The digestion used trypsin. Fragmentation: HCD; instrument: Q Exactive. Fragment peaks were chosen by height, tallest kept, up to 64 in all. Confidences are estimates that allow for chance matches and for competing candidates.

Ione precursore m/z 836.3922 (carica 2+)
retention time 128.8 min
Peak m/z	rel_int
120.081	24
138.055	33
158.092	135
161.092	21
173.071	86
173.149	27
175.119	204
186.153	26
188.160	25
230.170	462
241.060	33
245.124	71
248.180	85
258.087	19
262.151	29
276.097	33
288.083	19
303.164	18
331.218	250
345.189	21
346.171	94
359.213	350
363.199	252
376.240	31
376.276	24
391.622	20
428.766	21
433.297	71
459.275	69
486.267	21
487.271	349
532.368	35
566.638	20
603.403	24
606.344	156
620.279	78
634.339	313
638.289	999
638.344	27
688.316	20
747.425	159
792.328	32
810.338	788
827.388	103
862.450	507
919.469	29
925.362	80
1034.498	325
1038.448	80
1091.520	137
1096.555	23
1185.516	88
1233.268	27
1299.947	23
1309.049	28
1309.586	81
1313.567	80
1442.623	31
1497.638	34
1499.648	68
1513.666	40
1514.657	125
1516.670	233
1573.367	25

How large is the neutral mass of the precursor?
M = (m/z − 1.00728) × 2 = 1670.770 Da.

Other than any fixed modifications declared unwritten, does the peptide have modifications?
Yes. Present: a TMT 6/10/11-plex tag on the N-terminus and dioxidation on W9.

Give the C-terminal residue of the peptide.
R (arginine).

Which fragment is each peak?
175.12 [y1] | 262.15 [y2] | 363.20 [y3] | 638.29 [y5] | 810.34 [y7] | 925.36 [y8] | 1038.45 [y9] | 1185.52 [y10] | 1313.57 [y11] | 359.21 [b1] | 487.27 [b2] | 634.34 [b3] | 747.43 [b4] | 862.45 [b5] | 919.47 [b6] | 1034.50 [b7] | 1091.52 [b8] | 1309.59 [b9] | 158.09 [y1-17] | 245.12 [y2-17] | 345.19 [y3-18] | 346.17 [y3-17] | 620.28 [y5-18] | 792.33 [y7-18] | 331.22 [a1] | 459.28 [a2] | 606.34 [a3] | 827.39 [parent-18^2] | 276.10 [internal GW(diox)] | 288.08 [internal DGD] | 120.08 [Imm-F] | 230.17 [cleaved tag]

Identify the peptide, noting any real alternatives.
(tmt)-EQFLDGDGW(diox)TSR (confidence 90%)

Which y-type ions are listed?
y1, y2, y3, y5, y7, y8, y9, y10 and y11.